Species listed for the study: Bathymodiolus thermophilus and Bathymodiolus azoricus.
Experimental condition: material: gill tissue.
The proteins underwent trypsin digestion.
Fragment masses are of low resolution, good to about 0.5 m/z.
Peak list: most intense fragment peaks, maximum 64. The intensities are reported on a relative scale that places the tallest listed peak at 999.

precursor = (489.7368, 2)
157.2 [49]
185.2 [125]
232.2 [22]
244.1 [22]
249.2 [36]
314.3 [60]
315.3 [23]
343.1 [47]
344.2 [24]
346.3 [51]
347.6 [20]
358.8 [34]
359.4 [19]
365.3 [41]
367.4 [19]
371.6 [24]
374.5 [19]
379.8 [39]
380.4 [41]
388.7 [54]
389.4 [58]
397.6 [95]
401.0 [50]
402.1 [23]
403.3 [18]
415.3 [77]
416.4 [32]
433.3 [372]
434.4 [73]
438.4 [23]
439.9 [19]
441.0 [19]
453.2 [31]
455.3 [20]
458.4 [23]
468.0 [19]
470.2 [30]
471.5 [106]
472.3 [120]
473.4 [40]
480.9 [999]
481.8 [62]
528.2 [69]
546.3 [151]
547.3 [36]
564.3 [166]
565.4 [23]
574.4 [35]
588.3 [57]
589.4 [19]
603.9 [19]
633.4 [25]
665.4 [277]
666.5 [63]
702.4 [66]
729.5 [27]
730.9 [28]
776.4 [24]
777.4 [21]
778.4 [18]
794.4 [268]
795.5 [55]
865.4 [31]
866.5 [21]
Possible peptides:
1. LAETMSNGR (very strong)
Monoisotopic mass: 977.4600 Da; Precursor error: -1.0 ppm; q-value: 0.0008; Measured neutral mass: 977.459 Da; Residues whose order the peaks leave open: G8-R9
Identified fragments:
157.2 [49] none
185.2 [125] b2
232.2 [22] y2
244.1 [22] none
249.2 [36] none
314.3 [60] b3
315.3 [23] none
343.1 [47] none
344.2 [24] none
346.3 [51] y3
347.6 [20] none
358.8 [34] none
359.4 [19] none
365.3 [41] none
367.4 [19] none
371.6 [24] none
374.5 [19] none
379.8 [39] none
380.4 [41] none
388.7 [54] none
389.4 [58] none
397.6 [95] y7²⁺
401.0 [50] none
402.1 [23] none
403.3 [18] none
415.3 [77] none
416.4 [32] none
433.3 [372] y4
434.4 [73] y4+i
438.4 [23] none
439.9 [19] none
441.0 [19] none
453.2 [31] none
455.3 [20] none
458.4 [23] none
468.0 [19] none
470.2 [30] none
471.5 [106] none
472.3 [120] none
473.4 [40] none
480.9 [999] precursor-H2O²⁺
481.8 [62] none
528.2 [69] b5-H2O
546.3 [151] b5
547.3 [36] none
564.3 [166] y5
565.4 [23] y5+i
574.4 [35] none
588.3 [57] none
589.4 [19] none
603.9 [19] none
633.4 [25] b6
665.4 [277] y6
666.5 [63] y6+i
702.4 [66] none
729.5 [27] b7-H2O
730.9 [28] none
776.4 [24] none
777.4 [21] none
778.4 [18] none
794.4 [268] y7
795.5 [55] y7+i
865.4 [31] y8
866.5 [21] y8+i